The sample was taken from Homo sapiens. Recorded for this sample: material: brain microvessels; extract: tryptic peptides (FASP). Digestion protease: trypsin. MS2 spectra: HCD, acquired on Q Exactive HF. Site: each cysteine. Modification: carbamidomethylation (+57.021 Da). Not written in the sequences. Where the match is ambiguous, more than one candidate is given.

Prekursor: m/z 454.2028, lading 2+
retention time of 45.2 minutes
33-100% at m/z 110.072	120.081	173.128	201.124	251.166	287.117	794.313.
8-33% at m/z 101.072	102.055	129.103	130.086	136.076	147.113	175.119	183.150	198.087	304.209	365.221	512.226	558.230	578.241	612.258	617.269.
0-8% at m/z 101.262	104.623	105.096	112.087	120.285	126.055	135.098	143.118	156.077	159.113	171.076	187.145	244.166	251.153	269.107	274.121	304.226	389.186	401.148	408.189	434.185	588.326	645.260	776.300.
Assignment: LSESGFHM
Probability: 0.98
Modified residues: none; Theoretical neutral mass: 906.3906 Da; Taxon: Homo sapiens; Specificity: one end was not made by the enzyme; Stretches of unproven order: S4-G5, H7-M8
Labelled peaks: 287.12 y2, 434.19 y3, 578.24 y5, 794.31 y7, 201.12 b2, 269.11 y2-H2O, 776.30 y7-H2O, 173.13 a2, 102.06 imm(E), 110.07 imm(H), 120.08 imm(F)